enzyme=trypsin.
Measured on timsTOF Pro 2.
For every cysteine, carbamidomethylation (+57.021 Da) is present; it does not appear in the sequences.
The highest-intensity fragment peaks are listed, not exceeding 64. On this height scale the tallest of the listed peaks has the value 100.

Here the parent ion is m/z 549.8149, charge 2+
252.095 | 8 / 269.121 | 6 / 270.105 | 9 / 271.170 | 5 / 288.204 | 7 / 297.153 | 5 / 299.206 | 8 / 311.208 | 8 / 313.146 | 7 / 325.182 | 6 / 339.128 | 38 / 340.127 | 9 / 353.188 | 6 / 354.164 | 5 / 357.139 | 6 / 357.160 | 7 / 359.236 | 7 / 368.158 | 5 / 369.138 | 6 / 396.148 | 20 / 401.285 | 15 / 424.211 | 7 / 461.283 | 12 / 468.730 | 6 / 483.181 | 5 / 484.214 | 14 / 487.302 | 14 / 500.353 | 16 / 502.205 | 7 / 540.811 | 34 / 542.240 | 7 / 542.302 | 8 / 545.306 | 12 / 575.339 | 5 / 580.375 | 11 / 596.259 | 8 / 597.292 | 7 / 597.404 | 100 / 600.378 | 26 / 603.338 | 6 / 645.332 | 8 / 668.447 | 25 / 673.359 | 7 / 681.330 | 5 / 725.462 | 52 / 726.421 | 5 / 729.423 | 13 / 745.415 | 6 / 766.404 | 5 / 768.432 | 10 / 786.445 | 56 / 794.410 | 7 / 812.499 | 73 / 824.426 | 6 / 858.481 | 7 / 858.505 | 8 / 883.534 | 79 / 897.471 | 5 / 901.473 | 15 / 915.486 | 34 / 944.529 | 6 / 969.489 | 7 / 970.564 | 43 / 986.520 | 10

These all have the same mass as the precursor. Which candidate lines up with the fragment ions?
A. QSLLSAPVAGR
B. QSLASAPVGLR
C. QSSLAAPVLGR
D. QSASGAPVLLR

QSASGAPVLLR, option D. Count the b and y ions that match: 2 for A, 3 for B, 2 for C and 10 for D.

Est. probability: 99%
Fragment annotation:
ion	m/z
y2+	288.20
y3+	401.29
y4+	500.35
y5+	597.40
y5++	299.21
y6+	668.45
y7+	725.46
y8+	812.50
y9+	883.53
y10+	970.56
y5-NH3+	580.38
b3-H2O+	269.12
b3-NH3+	270.11
b4-NH3+	357.14
b6-H2O+	484.21
b9-NH3+	794.41
precursor-H2O++	540.81